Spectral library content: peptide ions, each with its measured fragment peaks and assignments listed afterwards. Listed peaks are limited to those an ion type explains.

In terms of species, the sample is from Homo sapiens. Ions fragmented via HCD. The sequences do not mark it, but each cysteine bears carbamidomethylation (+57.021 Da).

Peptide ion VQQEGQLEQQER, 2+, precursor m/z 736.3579
101.071 | 146 imm(Q) / 175.119 | 67 y(1) / 211.109 | 170 b(2)-NH3
228.134 | 365 b(2) / 257.124 | 67 int QQ / 304.161 | 76 y(2)
356.193 | 204 b(3) / 560.281 | 203 y(4) / 689.330 | 226 y(5)
802.409 | 314 y(6) / 930.481 | 158 y(7) / 987.476 | 725 y(8)
1116.525 | 637 y(9) / 1244.580 | 999 y(10) / 1355.636 | 189 y(11)-NH3
Reliability: 0.99

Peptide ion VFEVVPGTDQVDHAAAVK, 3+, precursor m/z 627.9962
101.071 | 24 imm(Q) / 102.055 | 46 imm(E) / 110.071 | 49 imm(H)
120.081 | 505 imm(F) / 129.102 | 134 y(1)-H2O / 130.086 | 106 y(1)-NH3
147.113 | 219 y(1) / 155.081 | 65 int PG / 169.133 | 389 int VP-CO
197.128 | 205 int VP / 201.123 | 117 int EV-CO / 219.149 | 471 a(2)
229.118 | 147 int EV / 246.180 | 69 y(2) / 247.144 | 296 b(2)
249.123 | 48 int FE-CO / 277.118 | 162 int FE / 317.217 | 53 y(3)
371.156 | 79 int PGTD / 376.187 | 363 b(3) / 388.255 | 50 y(4)
447.262 | 45 a(4) / 475.257 | 105 b(4) / 596.350 | 82 y(6)
606.307 | 51 y(12)^2 / 645.825 | 93 y(13)-H2O^2 / 654.830 | 999 y(13)^2
704.366 | 143 y(14)^2 / 711.383 | 97 y(7) / 810.443 | 48 y(8)
938.506 | 25 y(9) / 1211.595 | 50 y(12) / 1308.645 | 180 y(13)
Reliability: 0.99

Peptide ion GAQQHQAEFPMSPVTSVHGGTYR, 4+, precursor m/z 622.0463
120.081 | 877 imm(F) / 136.076 | 523 imm(Y) / 175.119 | 154 y(1)
316.131 | 317 int PMS / 345.670 | 337 y(6)^2 / 489.243 | 129 y(9)^2
496.915 | 561 y(14)^3 / 538.782 | 136 y(10)^2 / 547.751 | 111 b(10)^2
553.271 | 567 y(5) / 587.304 | 983 y(11)^2 / 630.822 | 930 y(12)^2
631.323 | 999 y(12)^2 iso1 / 690.331 | 771 y(6) / 696.340 | 166 y(13)^2
696.835 | 171 y(13)^2 iso1 / 744.862 | 543 y(14)^2 / 850.378 | 980 b(8)
876.428 | 367 y(8) / 977.478 | 641 y(9) / 997.450 | 614 b(9)
1173.605 | 166 y(11)
Reliability: 0.99

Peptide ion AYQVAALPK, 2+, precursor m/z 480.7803
136.076 | 736 imm(Y) / 207.113 | 999 a(2) / 235.108 | 224 b(2)
244.166 | 525 y(2) / 357.249 | 226 y(3) / 363.168 | 98 b(3)
499.326 | 205 y(5) / 598.394 | 681 y(6) / 709.435 | 169 y(7)-NH3
726.451 | 440 y(7)
Reliability: 0.99

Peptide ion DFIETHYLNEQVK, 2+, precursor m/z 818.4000
101.072 | 244 imm(Q) / 110.072 | 362 imm(H) / 120.082 | 468 imm(F)
129.103 | 429 y(1)-H2O / 130.087 | 248 y(1)-NH3 / 136.076 | 153 imm(Y)
147.113 | 576 y(1) / 200.140 | 268 int LN-CO / 228.135 | 262 int LN
235.109 | 732 a(2) / 239.115 | 110 int TH / 243.134 | 161 int IE
246.182 | 258 y(2) / 263.104 | 999 b(2) / 374.241 | 105 y(3)
376.188 | 357 b(3) / 505.232 | 137 b(4) / 515.773 | 183 y(8)^2
566.295 | 164 y(9)^2 / 617.328 | 182 y(5) / 621.813 | 101 y(10)-H2O^2
630.815 | 135 y(10)^2 / 687.359 | 292 y(11)^2 / 715.345 | 118 a(6)
730.417 | 276 y(6) / 743.334 | 170 b(6) / 760.892 | 116 y(12)^2
809.898 | 220 p-NH3^2 / 893.476 | 453 y(7) / 906.402 | 151 b(7)
1019.492 | 130 b(8) / 1030.534 | 444 y(8) / 1131.581 | 316 y(9)
1260.625 | 261 y(10) / 1390.630 | 147 b(11)
Reliability: 0.90